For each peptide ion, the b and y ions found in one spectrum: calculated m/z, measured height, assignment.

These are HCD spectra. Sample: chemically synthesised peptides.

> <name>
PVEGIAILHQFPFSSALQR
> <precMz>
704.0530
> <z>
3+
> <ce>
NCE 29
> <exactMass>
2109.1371
175.119/78 "y1+",197.128/701 "b2+",303.178/12 "y2+",326.171/301 "b3+",383.193/145 "b4+",416.262/26 "y3+",453.246/209 "y8++",465.774/128 "b9++",487.299/20 "y4+",496.277/116 "b5+",
526.780/54 "y9++",529.803/553 "b10++",567.314/94 "b6+",574.331/68 "y5+",603.338/244 "b11++",651.864/41 "b12++",659.339/185 "y11++",661.363/158 "y6+",680.398/106 "b7+",715.881/117 "y12++",
725.398/20 "b13++",772.423/91 "y13++",793.482/55 "b8+",807.941/334 "y14++",808.431/371 "y7+",864.483/99 "y15++",892.994/369 "y16++",905.484/826 "y8+",930.541/60 "b9+",957.515/999 "y17++",
1007.049/224 "y18++",1052.552/271 "y9+",1058.599/34 "b10+",1180.611/123 "y10+",1205.668/50 "b11+",1317.670/64 "y11+",1430.754/20 "y12+"

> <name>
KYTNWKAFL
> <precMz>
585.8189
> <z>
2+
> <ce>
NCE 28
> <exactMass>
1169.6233
132.102/269 "y1+",279.170/999 "y2+",292.166/409 "b2+",350.207/93 "y3+",393.213/226 "b3+",411.219/173 "b6++",446.737/435 "b7++",478.302/430 "y4+",520.272/834 "b8++",664.382/181 "y5+",
693.336/397 "b5+",778.425/224 "y6+",821.430/549 "b6+",879.472/744 "y7+",892.468/668 "b7+",1039.536/161 "b8+",1042.536/595 "y8+"

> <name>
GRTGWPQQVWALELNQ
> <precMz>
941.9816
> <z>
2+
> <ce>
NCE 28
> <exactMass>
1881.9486
147.076/446 "y1+",214.130/60 "b2+",261.119/999 "y2+",315.178/44 "b3+",372.199/69 "b4+",374.203/288 "y3+",456.228/56 "b8++",503.246/124 "y4+",505.762/134 "b9++",558.278/926 "b5+",
598.802/169 "b10++",616.330/102 "y5+",634.320/584 "b11++",655.331/62 "b6+",687.367/44 "y6+",690.862/319 "b12++",755.383/362 "b13++",783.390/162 "b7+",811.926/87 "b14++",868.947/29 "b15++",
873.446/103 "y7+",911.448/306 "b8+",913.471/17 "y15++",1010.517/753 "b9+",1196.596/498 "b10+",1267.633/517 "b11+",1325.685/50 "y11+",1380.717/471 "b12+",1509.760/629 "b13+",1511.764/17 "y12+",
1622.844/302 "b14+",1736.887/69 "b15+"

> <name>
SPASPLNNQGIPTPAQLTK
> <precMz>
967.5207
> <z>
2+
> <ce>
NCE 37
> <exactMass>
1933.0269
147.113/130 "y1+",185.092/322 "b2+",248.160/205 "y2+",256.129/477 "b3+",343.161/221 "b4+",361.245/167 "y3+",440.214/62 "b5+",489.303/143 "y4+",553.298/64 "b6+",560.340/63 "y5+",
657.393/995 "y6+",667.341/33 "b7+",691.375/61 "y13++",758.441/87 "y7+",781.384/32 "b8+",796.444/17 "y15++",855.493/999 "y8+",966.464/30 "b10+",1025.599/181 "y10+",1079.548/42 "b11+",
1153.658/18 "y11+",1267.700/54 "y12+",1381.743/33 "y13+",1591.880/38 "y15+"

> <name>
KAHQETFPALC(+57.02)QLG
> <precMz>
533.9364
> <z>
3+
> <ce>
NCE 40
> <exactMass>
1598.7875
189.123/480 "y2+",200.139/58 "b2+",233.132/21 "b4++",297.653/36 "b5++",317.182/57 "y3+",337.198/107 "b3+",348.177/116 "b6++",421.711/659 "b7++",465.257/90 "b4+",470.238/883 "b8++",
505.756/999 "b9++",562.298/179 "b10++",594.299/136 "b5+",642.314/34 "b11++",695.347/172 "b6+",842.416/925 "b7+",1010.505/619 "b9+",1123.589/212 "b10+"

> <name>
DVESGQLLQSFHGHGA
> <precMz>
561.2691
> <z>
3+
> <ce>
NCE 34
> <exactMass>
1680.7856
147.076/59 "y2+",215.103/999 "b2+",239.611/14 "y5++",284.135/194 "y3+",313.146/10 "y6++",341.157/258 "y4+",344.145/164 "b3+",356.662/39 "y7++",420.691/81 "y8++",431.177/28 "b4+",
477.233/152 "y9++",478.216/252 "y5+",533.775/127 "y10++",597.804/30 "y11++",616.257/8 "b6+",625.284/110 "y6+",626.315/121 "y12++",669.831/116 "y13++",712.316/333 "y7+",729.341/9 "b7+",
734.352/72 "y14++",840.375/207 "y8+",953.459/337 "y9+",1066.543/129 "y10+"